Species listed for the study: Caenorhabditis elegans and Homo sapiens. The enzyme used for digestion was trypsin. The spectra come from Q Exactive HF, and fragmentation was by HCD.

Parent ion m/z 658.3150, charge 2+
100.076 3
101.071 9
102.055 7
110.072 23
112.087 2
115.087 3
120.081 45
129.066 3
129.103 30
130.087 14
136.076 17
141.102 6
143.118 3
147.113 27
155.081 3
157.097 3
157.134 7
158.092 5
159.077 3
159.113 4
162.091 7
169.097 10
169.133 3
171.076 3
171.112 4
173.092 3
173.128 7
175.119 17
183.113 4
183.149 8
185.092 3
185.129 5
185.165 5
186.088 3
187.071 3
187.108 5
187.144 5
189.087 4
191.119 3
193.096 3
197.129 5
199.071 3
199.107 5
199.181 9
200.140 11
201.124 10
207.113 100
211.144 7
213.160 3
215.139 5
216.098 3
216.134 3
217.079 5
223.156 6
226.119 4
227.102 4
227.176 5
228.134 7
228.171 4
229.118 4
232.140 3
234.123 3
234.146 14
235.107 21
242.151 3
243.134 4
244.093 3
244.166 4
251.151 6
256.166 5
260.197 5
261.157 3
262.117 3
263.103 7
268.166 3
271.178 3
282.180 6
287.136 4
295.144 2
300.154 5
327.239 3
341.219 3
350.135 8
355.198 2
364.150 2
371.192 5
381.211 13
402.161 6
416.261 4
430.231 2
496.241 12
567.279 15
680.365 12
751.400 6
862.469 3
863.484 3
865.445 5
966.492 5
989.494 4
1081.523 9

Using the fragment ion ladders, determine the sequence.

The precursor sits at m/z 658.3150 with charge 2+, so the neutral mass is 1314.615 Da.

y series, reading in from the C-terminus, initial value water plus a proton (19.018):
y1 147.113: +128.095 = K
y2 234.146: +87.033 = S
y3 381.211: +147.065 = F
y4 496.241: +115.030 = D
y5 567.279: +71.038 = A
y6 680.365: +113.086 = L/I
y7 751.400: +71.035 = A
y8 865.445: +114.045 = N
y9 966.492: +101.047 = T
y10 1081.523: +115.031 = D
Whole peptide (MH+) minus the last y ion: 234.10 = possibly A + Y, or F + S, or H + P

b ladder as read from the N-terminus, with a proton (1.007) as the base:
b2 235.107: +234.100 = possibly A + Y, or F + S, or H + P
b3 350.135: +115.028 = D

Sequence with mass gaps: [gap 234.100]DTNALADFSK. Read L as L or I.

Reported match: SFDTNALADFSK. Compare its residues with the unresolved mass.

SF weighs 234.100, for the gap of 234.100.
Peptide mass: 1314.609 Da (calculated).

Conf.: 0.99
Matched peaks:
- 147.113: y1
- 234.146: y2
- 381.211: y3
- 496.241: y4
- 567.279: y5
- 680.365: y6
- 751.400: y7
- 865.445: y8
- 966.492: y9
- 1081.523: y10
- 235.107: b2
- 350.135: b3
- 129.103: y1-18
- 130.087: y1-17
- 216.134: y2-18
- 207.113: a2
- 157.134: internal AL-28
- 158.092: internal NA-28
- 159.077: internal AD-28
- 185.129: internal AL
- 186.088: internal NA
- 187.071: internal AD
- 216.098: internal TN
- 256.166: internal ALA
- 263.103: internal FD
- 287.136: internal TNA
- 300.154: internal LAD
- 364.150: internal FDT
- 371.192: internal ALAD
- 402.161: internal DTNA
- 120.081: imm(F)